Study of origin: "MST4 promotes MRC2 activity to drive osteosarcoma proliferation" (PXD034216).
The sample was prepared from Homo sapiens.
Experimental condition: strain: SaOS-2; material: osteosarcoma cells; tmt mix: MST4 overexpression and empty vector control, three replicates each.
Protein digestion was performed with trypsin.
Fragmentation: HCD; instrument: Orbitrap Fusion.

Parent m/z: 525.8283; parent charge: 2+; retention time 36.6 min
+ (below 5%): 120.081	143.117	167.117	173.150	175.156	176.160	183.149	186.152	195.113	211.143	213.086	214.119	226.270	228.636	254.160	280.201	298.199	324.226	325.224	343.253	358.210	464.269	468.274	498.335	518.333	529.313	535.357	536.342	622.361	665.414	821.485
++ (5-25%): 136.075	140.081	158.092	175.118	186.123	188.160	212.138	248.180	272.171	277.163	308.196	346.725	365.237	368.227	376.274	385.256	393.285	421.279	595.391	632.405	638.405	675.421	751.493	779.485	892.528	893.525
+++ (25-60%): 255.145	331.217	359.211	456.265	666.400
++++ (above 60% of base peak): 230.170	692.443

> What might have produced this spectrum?
#1 (tmt)-EPPILPR, 0.99

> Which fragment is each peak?
175.118 → y1 +R
272.171 → y2 +P
385.256 → y3 +L
498.335 → y4 +I
595.391 → y5 +P
298.199 → y5++
692.443 → y6 +P
346.725 → y6++
359.211 → b1 +(tmt)-E
456.265 → b2 +P
666.400 → b4 +PI
779.485 → b5 +L
158.092 → y1-NH3
254.160 → y2-H2O
255.145 → y2-NH3
368.227 → y3-NH3
675.421 → y6-NH3
331.217 → a1
638.405 → a4
751.493 → a5
167.117 → internal PP-CO
183.149 → internal PI-CO
195.113 → internal PP
211.143 → internal PI
308.196 → internal PPI
324.226 → internal PIL
421.279 → internal PPIL
518.333 → internal PPILP
230.170 → intact tag